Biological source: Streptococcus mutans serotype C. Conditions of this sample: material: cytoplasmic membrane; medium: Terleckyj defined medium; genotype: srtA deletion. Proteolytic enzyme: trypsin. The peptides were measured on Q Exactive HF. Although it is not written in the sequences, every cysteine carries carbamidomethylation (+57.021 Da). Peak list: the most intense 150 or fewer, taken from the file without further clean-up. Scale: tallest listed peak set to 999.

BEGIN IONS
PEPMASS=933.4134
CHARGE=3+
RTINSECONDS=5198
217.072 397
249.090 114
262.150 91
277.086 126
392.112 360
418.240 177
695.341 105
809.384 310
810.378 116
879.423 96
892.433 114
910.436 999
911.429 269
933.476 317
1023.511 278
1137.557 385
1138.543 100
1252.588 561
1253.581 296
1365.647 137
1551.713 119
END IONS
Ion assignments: y2 +SR (262.15); y4 +GV (418.24); y6 +NY (695.34); y7 +N (809.38); y8 +T (910.44); y9 +L (1023.51); y10 +N (1137.56); y11 +D (1252.59); y12 +I (1365.65); y14 +DA (1551.71); b2 +M(+15.99)E (277.09); b3 +D (392.11); y8-H2O (892.43); a2 (249.09); y11 isotope (1253.58)
Call: M(+15.99)EDYTGQDYKDAIDNLTNNYGVSR
Reliability: probable, 90%
Molecular formula: C117H176N32O46S
Calculated mass: 2797.2137 Da
Mass error: +1.7 ppm
Explained intensity: 76%
Bond coverage: 12 of 23
From protein: Serine/threonine-protein kinase StkP (pknB, A0AAX1K050)
Location: 439-462
Species: Streptococcus mutans
Residues the ladder does not order: M1-E2, Y4-K10, D11-A12, N19-Y20, G21-V22, S23-R24